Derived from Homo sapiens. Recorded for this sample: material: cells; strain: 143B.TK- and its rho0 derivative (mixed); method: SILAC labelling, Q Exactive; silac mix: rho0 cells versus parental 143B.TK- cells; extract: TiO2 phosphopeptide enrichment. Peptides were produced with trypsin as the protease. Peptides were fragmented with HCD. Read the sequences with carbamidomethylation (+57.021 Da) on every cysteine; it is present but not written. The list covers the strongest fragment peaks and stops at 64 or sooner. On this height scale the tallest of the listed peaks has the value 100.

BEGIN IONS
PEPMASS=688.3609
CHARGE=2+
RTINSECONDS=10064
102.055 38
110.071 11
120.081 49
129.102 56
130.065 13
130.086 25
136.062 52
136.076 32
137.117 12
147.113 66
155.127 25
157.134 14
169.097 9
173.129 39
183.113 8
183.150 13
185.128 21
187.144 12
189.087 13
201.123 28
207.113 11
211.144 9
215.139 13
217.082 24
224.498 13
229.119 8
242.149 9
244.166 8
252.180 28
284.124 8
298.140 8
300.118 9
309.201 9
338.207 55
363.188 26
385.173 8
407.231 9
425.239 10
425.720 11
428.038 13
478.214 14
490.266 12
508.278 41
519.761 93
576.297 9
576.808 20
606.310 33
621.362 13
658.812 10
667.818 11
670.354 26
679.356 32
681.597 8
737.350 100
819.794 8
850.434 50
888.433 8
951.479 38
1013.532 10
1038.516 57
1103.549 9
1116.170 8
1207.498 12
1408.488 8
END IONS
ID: (-17.03)-QLLSTIMKDSEK
Estimated probability: 99%
Not ruled out: nothing close
Mods: cyclisation to pyroglutamate on the N-terminus
Elemental formula: C59H102N14O21S
Calculated mass: 1374.7065 Da
Precursor error: +0.6 ppm
Matched intensity: 64%
Bond coverage: 9 of 11
Protein match: Nucleolar protein 11 (NOL11, Q9H8H0)
Protein positions: 400-411
Organism: Homo sapiens
Precursor neutral mass: 1374.707 Da
Assigned peaks:
- y1, 147.113
- y3, 363.188
- y4, 478.214
- y5, 606.310
- y6, 737.350
- y7, 850.434
- y7 2+, 425.720
- y8, 951.479
- y9, 1038.516
- y9 2+, 519.761
- y10 2+, 576.297
- b3, 338.207
- b4, 425.239
- b9, 1013.532
- y1-H2O, 129.102
- y1-NH3, 130.086
- b2-H2O, 207.113
- b4-H2O, 407.231
- b5-H2O, 508.278
- b6-H2O, 621.362
- parent-H2O 2+, 679.356
- LS-CO internal, 173.129
- LS-H2O internal, 183.113
- TI-CO internal, 187.144
- ST internal, 189.087
- LS internal, 201.123
- TI internal, 215.139
- SE internal, 217.082
- Imm-E, 102.055